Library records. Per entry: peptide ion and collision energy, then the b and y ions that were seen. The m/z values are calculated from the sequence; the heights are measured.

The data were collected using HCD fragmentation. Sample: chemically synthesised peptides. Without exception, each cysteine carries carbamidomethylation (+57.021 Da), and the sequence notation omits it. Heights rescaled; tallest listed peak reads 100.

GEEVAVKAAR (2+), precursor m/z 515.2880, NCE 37
175.119 / 19.15 [y1]
187.071 / 70.56 [b2]
246.156 / 5.98 [y2]
272.682 / 5.75 [y5(2+)]
308.200 / 15.14 [y6(2+)]
316.114 / 42.87 [b3]
317.193 / 19.36 [y3]
357.735 / 15.52 [y7(2+)]
415.182 / 5.13 [b4]
422.256 / 6.08 [y8(2+)]
445.288 / 42.21 [y4]
486.219 / 3.93 [b5]
486.777 / 2.11 [y9(2+)]
544.357 / 44.73 [y5]
585.288 / 0.71 [b6]
615.394 / 100.00 [y6]
714.462 / 32.28 [y7]
843.505 / 21.73 [y8]

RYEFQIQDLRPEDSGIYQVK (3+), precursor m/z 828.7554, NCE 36
147.113 / 37.70 [y1]
246.181 / 28.10 [y2]
320.172 / 2.24 [b2]
362.674 / 1.99 [b5(2+)]
374.240 / 5.26 [y3]
449.214 / 11.07 [b3]
537.303 / 8.27 [y4]
568.285 / 1.59 [y10(2+)]
596.283 / 5.77 [b4]
646.336 / 1.00 [y11(2+)]
675.352 / 14.60 [b10(2+)]
702.878 / 16.49 [y12(2+)]
724.341 / 11.74 [b5]
788.399 / 7.01 [b12(2+)]
794.441 / 4.82 [y7]
824.420 / 0.94 [y14(2+)]
837.425 / 15.14 [b6]
845.913 / 46.04 [b13(2+)]
889.429 / 5.12 [b14(2+)]
917.940 / 74.32 [b15(2+)]
965.484 / 7.43 [b7]
974.482 / 51.76 [b16(2+)]
1056.013 / 34.30 [b17(2+)]
1080.511 / 100.00 [b8]
1120.043 / 25.71 [b18(2+)]
1135.563 / 6.44 [y10]
1169.577 / 3.05 [b19(2+)]
1193.595 / 4.14 [b9]
1291.664 / 1.42 [y11]
1349.696 / 1.54 [b10]

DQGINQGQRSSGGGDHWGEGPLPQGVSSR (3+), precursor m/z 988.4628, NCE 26
175.119 / 12.78 [y1]
244.093 / 15.33 [b2]
262.151 / 4.59 [y2]
301.114 / 28.32 [b3]
349.183 / 25.39 [y3]
365.696 / 5.75 [y7(2+)]
414.198 / 7.61 [b4]
470.764 / 4.71 [y9(2+)]
505.273 / 18.42 [y5]
528.241 / 7.11 [b5]
685.347 / 17.53 [y13(2+)]
729.322 / 5.34 [b15(2+)]
730.384 / 100.00 [y7]
753.876 / 55.86 [y14(2+)]
797.851 / 97.27 [b16(2+)]
890.891 / 83.98 [b17(2+)]
896.922 / 11.16 [y18(2+)]
919.402 / 36.45 [b18(2+)]
940.521 / 47.53 [y9]
983.954 / 91.16 [y20(2+)]
997.543 / 90.77 [y10]
1012.434 / 48.29 [b20(2+)]
1060.960 / 7.43 [b21(2+)]
1062.004 / 10.85 [y21(2+)]
1117.502 / 67.14 [b22(2+)]
1126.585 / 22.07 [y11]
1154.544 / 16.82 [y23(2+)]
1171.545 / 8.75 [b11]
1183.607 / 92.97 [y12]
1230.058 / 6.18 [b24(2+)]
1275.595 / 18.33 [y25(2+)]
1308.103 / 8.01 [b26(2+)]
1342.609 / 8.09 [b14]
1360.648 / 16.08 [y27(2+)]
1369.686 / 34.94 [y13]
1457.636 / 22.31 [b15]
1594.695 / 6.37 [b16]

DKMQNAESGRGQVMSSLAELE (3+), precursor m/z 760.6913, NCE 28
148.060 / 55.03 [y1]
261.145 / 49.83 [y2]
375.170 / 4.39 [b3]
390.187 / 7.03 [y3]
661.340 / 6.48 [y6]
701.331 / 14.25 [b13(2+)]
732.362 / 12.66 [y14(2+)]
766.851 / 6.12 [b14(2+)]
810.367 / 11.23 [b15(2+)]
853.883 / 24.34 [b16(2+)]
910.425 / 29.49 [b17(2+)]
945.943 / 43.36 [b18(2+)]
1010.465 / 100.00 [b19(2+)]

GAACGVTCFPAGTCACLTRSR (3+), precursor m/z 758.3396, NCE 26
129.066 / 3.28 [b2]
175.119 / 1.57 [y1]
200.103 / 3.25 [b3]
360.134 / 3.28 [b4]
417.155 / 2.59 [b5]
516.224 / 4.94 [b6]
591.279 / 1.35 [y10(2+)]
617.271 / 1.54 [b7]
626.798 / 1.63 [y11(2+)]
675.324 / 22.14 [y12(2+)]
748.858 / 15.70 [y13(2+)]
828.874 / 29.81 [y14(2+)]
879.398 / 100.00 [y15(2+)]
928.932 / 16.54 [y16(2+)]
957.443 / 62.11 [y17(2+)]
1023.482 / 1.09 [y8]
1037.458 / 16.10 [y18(2+)]
1072.976 / 4.86 [y19(2+)]

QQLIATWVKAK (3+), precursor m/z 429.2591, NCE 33
147.113 / 18.57 [y1]
218.150 / 45.04 [y2]
223.160 / 4.43 [y4(2+)]
257.124 / 14.53 [b2]
316.200 / 22.67 [y5(2+)]
346.245 / 69.24 [y3]
366.724 / 27.98 [y6(2+)]
370.208 / 15.80 [b3]
402.242 / 21.72 [y7(2+)]
445.313 / 100.00 [y4]
458.784 / 6.77 [y8(2+)]
483.293 / 10.50 [b4]
515.326 / 3.80 [y9(2+)]
554.330 / 6.56 [b5]
570.332 / 3.65 [b10(2+)]
631.393 / 85.40 [y5]
655.377 / 1.46 [b6]
732.440 / 49.07 [y6]
803.477 / 55.96 [y7]
916.561 / 6.90 [y8]

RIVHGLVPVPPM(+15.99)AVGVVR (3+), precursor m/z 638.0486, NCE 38
175.119 / 23.29 [y1]
253.664 / 32.40 [b4(2+)]
282.174 / 93.36 [b5(2+)]
338.716 / 64.65 [b6(2+)]
369.261 / 7.21 [b3]
388.250 / 36.52 [b7(2+)]
422.739 / 47.58 [y8(2+)]
430.277 / 17.44 [y4]
436.777 / 8.11 [b8(2+)]
471.266 / 100.00 [y9(2+)]
506.320 / 8.56 [b4]
529.346 / 15.34 [y5]
563.341 / 41.21 [b5]
600.383 / 27.44 [y6]
676.425 / 41.87 [b6]
775.494 / 59.91 [b7]
844.471 / 30.69 [y8]
878.519 / 39.43 [y17(2+)]
941.524 / 33.35 [y9]
971.615 / 30.93 [b9]
1137.645 / 9.76 [y11]

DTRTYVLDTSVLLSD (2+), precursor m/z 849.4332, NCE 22
134.045 / 1.31 [y1]
221.077 / 14.29 [y2]
334.161 / 16.39 [y3]
447.245 / 11.41 [y4]
533.264 / 2.29 [b9(2+)]
546.313 / 2.14 [y5]
576.780 / 5.22 [b10(2+)]
626.314 / 21.51 [b11(2+)]
633.345 / 2.84 [y6]
637.294 / 1.73 [b5]
682.856 / 71.44 [b12(2+)]
736.362 / 8.56 [b6]
739.398 / 31.81 [b13(2+)]
782.914 / 20.26 [b14(2+)]
849.446 / 100.00 [b7]
962.504 / 2.70 [y9]
964.473 / 5.14 [b8]
1065.521 / 4.00 [b9]
1152.553 / 6.90 [b10]
1251.622 / 26.39 [b11]
1364.706 / 22.17 [b12]
1477.790 / 3.40 [b13]

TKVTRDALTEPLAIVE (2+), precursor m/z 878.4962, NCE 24
148.060 / 1.29 [y1]
230.150 / 1.50 [b2]
247.129 / 10.46 [y2]
329.218 / 1.18 [b3]
360.213 / 3.37 [y3]
430.266 / 1.10 [b4]
431.250 / 2.72 [y4]
493.785 / 0.37 [b9(2+)]
544.334 / 0.21 [y5]
558.306 / 3.20 [b10(2+)]
586.367 / 0.79 [b5]
606.833 / 4.42 [b11(2+)]
641.387 / 15.16 [y6]
663.375 / 14.26 [b12(2+)]
663.867 / 7.23 [y12(2+)]
698.893 / 94.04 [b13(2+)]
701.394 / 2.63 [b6]
755.435 / 100.00 [b14(2+)]
770.429 / 2.68 [y7]
772.431 / 2.48 [b7]
804.970 / 48.66 [b15(2+)]
871.477 / 1.36 [y8]
885.515 / 5.84 [b8]
984.561 / 0.76 [y9]
986.563 / 4.32 [b9]
1055.598 / 0.60 [y10]
1115.605 / 22.95 [b10]
1212.658 / 0.30 [b11]
1325.742 / 4.83 [b12]
1326.726 / 3.13 [y12]
1396.779 / 9.50 [b13]
1427.774 / 0.99 [y13]
1509.864 / 6.02 [b14]
1526.842 / 1.75 [y14]